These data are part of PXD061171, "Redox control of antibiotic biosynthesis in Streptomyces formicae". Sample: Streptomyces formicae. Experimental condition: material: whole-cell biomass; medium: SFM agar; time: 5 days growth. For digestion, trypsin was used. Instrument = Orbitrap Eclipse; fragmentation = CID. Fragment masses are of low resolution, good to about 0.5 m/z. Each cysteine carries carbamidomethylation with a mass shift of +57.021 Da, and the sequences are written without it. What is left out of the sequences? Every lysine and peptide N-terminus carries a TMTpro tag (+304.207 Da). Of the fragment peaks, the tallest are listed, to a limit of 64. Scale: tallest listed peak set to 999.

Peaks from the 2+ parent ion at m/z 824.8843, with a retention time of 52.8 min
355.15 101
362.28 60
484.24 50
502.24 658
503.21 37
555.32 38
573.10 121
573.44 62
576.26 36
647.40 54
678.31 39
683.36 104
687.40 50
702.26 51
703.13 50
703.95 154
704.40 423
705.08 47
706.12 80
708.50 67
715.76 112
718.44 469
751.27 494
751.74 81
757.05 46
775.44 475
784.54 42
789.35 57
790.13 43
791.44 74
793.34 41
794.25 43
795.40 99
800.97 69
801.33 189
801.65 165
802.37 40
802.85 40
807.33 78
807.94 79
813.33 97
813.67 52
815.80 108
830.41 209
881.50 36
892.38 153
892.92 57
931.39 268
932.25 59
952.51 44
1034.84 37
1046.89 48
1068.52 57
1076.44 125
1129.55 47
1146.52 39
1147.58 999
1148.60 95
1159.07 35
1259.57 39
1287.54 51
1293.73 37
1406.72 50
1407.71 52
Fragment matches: b8 at 1147.58 | y5 at 502.24 | b4 at 718.44 | y9 at 931.39 | y8 at 830.41 | b5-H2O at 801.33 | b7 at 1076.44 | y6 at 573.10 | parent-H2O++ at 815.80 | b8 iso1 at 1148.60 | a5 at 791.44 | b1 at 362.28 | y9 iso1 at 932.25 | y12 at 1287.54 | y5-H2O at 484.24 | b8-H2O at 1129.55 | y6-H2O at 555.32 | y5 iso1 at 503.21
Leading candidate: GPCVTPCAPEGAE, probability 0.90
Modified residues: only the fixed ones; Molecular formula: C62[13C]7H110N16[15N]2O24S2; Calculated mass: 1647.7557 Da; Bonds covered: 5 of 12; Source protein: Putative toxin to DivIC (KY5_3291c, A0A291Q9D8); Taxon: Streptomyces formicae; Order not shown by the fragments: P2-V4, P6-C7, P9-E13